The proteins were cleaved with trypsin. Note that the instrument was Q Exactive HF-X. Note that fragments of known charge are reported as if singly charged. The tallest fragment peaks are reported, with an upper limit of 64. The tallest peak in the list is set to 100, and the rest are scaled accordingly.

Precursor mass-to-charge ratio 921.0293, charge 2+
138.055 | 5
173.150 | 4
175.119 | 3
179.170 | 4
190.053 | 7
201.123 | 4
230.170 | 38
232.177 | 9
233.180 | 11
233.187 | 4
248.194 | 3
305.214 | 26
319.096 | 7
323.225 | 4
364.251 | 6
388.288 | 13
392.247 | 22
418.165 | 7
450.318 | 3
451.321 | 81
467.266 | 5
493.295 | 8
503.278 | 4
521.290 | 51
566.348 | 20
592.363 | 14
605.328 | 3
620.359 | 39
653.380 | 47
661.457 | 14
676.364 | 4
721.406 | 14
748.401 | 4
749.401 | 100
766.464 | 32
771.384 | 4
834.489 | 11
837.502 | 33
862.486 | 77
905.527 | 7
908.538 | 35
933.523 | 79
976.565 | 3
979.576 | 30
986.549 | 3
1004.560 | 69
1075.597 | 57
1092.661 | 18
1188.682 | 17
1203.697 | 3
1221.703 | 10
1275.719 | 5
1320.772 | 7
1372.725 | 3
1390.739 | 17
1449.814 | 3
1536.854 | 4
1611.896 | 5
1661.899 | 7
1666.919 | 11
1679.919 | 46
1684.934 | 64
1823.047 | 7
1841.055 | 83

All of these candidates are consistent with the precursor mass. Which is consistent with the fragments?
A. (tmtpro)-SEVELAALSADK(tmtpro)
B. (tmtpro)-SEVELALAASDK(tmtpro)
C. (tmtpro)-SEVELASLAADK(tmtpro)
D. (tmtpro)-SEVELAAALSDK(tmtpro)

D

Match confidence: 99%
Fragment ions:
- LS internal, 201.123
- cleaved tag, 305.214
- a1, 364.251
- b1, 392.247
- y1, 451.321
- a2, 493.295
- b2-18, 503.278
- b2, 521.290
- y2, 566.348
- a3, 592.363
- b3, 620.359
- y3, 653.380
- a4, 721.406
- b4, 749.401
- y4, 766.464
- a5, 834.489
- y5, 837.502
- b5, 862.486
- a6, 905.527
- y6, 908.538
- b6, 933.523
- a7, 976.565
- y7, 979.576
- b7-18, 986.549
- b7, 1004.560
- b8, 1075.597
- y8, 1092.661
- b9, 1188.682
- y9-18, 1203.697
- y9, 1221.703
- b10, 1275.719
- y10, 1320.772
- b11-18, 1372.725
- b11, 1390.739
- y11, 1449.814
- parent, 1841.055